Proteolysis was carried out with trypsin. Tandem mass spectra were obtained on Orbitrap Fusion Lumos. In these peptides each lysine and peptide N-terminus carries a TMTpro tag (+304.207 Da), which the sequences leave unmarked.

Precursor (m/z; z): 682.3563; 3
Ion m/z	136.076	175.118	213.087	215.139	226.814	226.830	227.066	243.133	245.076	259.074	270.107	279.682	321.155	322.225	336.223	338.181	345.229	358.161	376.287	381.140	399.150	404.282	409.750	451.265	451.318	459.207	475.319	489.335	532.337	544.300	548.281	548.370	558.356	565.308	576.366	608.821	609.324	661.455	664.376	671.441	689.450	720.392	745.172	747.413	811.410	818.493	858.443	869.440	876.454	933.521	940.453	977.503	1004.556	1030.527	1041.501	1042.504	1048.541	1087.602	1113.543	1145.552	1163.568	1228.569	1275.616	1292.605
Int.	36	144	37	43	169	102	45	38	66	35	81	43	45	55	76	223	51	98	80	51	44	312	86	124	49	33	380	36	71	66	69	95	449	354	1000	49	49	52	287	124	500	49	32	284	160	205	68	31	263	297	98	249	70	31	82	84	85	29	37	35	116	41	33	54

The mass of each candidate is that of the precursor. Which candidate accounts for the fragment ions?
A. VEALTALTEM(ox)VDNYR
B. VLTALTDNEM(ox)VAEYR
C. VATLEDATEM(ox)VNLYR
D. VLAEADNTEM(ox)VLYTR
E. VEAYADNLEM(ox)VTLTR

C = VATLEDATEM(ox)VNLYR. Matches (b and y ions) = 4 for A, 4 for B, 15 for C, 2 for D and 2 for E.

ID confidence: confident
Identified fragments:
mz,ion
136.076,immonium Y
175.118,y1
215.139,TL internal
227.066,ED-H2O internal
243.133,LE internal
245.076,ED internal
321.155,y2-NH3
338.181,y2
358.161,LED internal
376.287,a1
404.282,b1
451.265,y3
459.207,TLED internal
475.319,b2
548.281,y4-NH3
548.370,a3
558.356,b3-H2O
565.308,y4
576.366,b3
661.455,a4
664.376,y5
671.441,b4-H2O
689.450,b4
747.413,y6-CH4SO
811.410,y6
818.493,b5
876.454,y7-CH4SO
933.521,b6
940.453,y7
977.503,y8-CH4SO
1004.556,b7
1041.501,y8
1042.504,y8 iso1
1048.541,y9-CH4SO
1087.602,b8-H2O
1163.568,y10-CH4SO
1292.605,y11-CH4SO